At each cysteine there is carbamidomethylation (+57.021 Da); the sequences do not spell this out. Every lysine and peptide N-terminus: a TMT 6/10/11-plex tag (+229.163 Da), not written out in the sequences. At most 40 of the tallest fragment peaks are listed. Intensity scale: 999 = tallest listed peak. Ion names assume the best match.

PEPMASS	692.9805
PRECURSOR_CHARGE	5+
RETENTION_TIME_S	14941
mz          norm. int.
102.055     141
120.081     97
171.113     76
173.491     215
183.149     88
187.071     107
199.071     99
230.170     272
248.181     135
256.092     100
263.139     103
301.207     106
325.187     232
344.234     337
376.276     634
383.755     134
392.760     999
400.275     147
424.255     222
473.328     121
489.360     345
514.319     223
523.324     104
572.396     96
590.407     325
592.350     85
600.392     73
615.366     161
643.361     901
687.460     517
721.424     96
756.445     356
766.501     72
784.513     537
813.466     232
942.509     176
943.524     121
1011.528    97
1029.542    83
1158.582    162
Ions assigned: 376.276 -> y(1) | 489.360 -> y(2) | 590.407 -> y(3) | 687.460 -> y(4) | 344.234 -> y(4)++ | 784.513 -> y(5) | 392.760 -> y(5)++ | 301.207 -> b(1) | 400.275 -> b(2) | 514.319 -> b(3) | 643.361 -> b(4) | 756.445 -> b(5) | 813.466 -> b(6) | 942.509 -> b(7) | 1029.542 -> b(8) | 1158.582 -> b(9) | 572.396 -> y(3)-H2O | 766.501 -> y(5)-H2O | 383.755 -> y(5)-H2O++ | 1011.528 -> b(8)-H2O | 615.366 -> a(4) | 171.113 -> int(IG) | 187.071 -> int(GE) | 325.187 -> int(PLN) | 424.255 -> int(PLNV) | 523.324 -> int(PLNVV) | 102.055 -> Imm-E | 230.170 -> intact tag
Likeliest peptide: AVNEIGESEPSLPLNVVIQDDEVPPTIK
Certainty: 99%
Error: -2.7 ppm | Share of listed intensity explained: 85% | Bonds covered: 14 of 27 | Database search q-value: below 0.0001 | Observed mass: 3459.866 Da | Order not fixed by the main ion series: P10-V23

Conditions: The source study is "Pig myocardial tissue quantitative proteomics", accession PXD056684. Taxon: Sus scrofa domesticus. The sample: strain: Large White; material: myocardial tissue. Digestion of the proteins employed trypsin. Instrument used: Orbitrap Fusion. Fragmentation used: HCD.